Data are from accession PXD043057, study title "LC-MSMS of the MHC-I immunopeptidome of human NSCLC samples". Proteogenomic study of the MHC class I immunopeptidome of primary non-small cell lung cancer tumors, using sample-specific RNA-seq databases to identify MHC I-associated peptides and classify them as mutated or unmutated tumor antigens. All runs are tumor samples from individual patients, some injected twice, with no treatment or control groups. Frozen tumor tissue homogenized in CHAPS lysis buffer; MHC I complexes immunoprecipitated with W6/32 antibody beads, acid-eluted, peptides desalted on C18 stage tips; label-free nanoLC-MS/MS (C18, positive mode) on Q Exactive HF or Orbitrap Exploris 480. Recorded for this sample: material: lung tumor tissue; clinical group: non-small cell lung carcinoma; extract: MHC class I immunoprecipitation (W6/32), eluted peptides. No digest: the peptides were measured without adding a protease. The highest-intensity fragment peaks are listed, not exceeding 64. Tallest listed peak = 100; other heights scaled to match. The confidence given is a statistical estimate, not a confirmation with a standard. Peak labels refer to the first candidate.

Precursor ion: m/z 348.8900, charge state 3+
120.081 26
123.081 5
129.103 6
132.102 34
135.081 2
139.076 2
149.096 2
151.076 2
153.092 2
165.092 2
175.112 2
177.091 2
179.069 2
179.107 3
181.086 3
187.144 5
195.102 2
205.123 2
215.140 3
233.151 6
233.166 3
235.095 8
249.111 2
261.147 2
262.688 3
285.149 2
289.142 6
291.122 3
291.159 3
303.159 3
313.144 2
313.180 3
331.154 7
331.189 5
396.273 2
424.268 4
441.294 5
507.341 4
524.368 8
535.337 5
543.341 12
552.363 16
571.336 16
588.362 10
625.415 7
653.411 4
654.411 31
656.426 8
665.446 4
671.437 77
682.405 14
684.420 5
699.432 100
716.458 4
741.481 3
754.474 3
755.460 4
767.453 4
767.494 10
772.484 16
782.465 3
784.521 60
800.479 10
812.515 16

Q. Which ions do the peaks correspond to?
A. 699.43 is b6 | 671.44 is a6 | 784.52 is a7 | 132.10 is y1 | 120.08 is imm F | 571.34 is int PRGLF | 552.36 is b5 | 812.52 is b7 | 682.41 is b6-NH3 | 524.37 is a5 | 233.15 is y2 | 684.42 is int PRGLFI | 535.34 is b5-NH3 | 424.27 is int PRGL | 215.14 is y2-H2O

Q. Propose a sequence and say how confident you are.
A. KPRGLFITI, probability 99%

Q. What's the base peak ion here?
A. m/z 699.432 is labelled b6, which refers to the first 6 residues (KPRGLF), charge 1+.